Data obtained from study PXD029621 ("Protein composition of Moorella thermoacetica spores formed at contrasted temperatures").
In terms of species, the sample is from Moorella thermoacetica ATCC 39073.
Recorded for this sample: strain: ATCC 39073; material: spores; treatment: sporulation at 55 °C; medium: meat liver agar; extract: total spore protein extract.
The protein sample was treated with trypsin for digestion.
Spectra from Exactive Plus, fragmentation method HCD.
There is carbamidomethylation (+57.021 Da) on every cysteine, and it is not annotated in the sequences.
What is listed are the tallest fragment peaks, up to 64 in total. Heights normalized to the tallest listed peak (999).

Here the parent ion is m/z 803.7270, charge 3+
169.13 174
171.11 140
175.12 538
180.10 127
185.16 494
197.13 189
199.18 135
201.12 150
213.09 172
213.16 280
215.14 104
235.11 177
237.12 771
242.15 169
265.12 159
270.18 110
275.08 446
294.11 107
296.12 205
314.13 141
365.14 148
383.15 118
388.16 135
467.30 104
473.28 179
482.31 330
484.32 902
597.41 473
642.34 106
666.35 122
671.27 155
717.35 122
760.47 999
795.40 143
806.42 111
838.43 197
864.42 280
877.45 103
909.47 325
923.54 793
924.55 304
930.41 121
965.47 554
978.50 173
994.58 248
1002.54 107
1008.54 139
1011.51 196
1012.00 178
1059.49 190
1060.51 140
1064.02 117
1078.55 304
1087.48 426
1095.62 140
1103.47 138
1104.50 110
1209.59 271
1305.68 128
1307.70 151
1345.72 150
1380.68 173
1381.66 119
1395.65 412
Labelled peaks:
b(2)	275.08
y(19)++	1011.51
y(9)	978.50
y(13)	1380.68
y(15)-NH3++	795.40
b(3)	388.16
y(7)	806.42
y(8)	877.45
Best hit: CNIPCSALLSSDITASVNCAKK - 85%
PTMs: only the fixed ones | Formula: C98H169N29O35S3 | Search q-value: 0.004 | Protein match: Lysozyme C (LYZ, P00698) | Position in protein: 94-115 | Peptide ends: one end was not made by the enzyme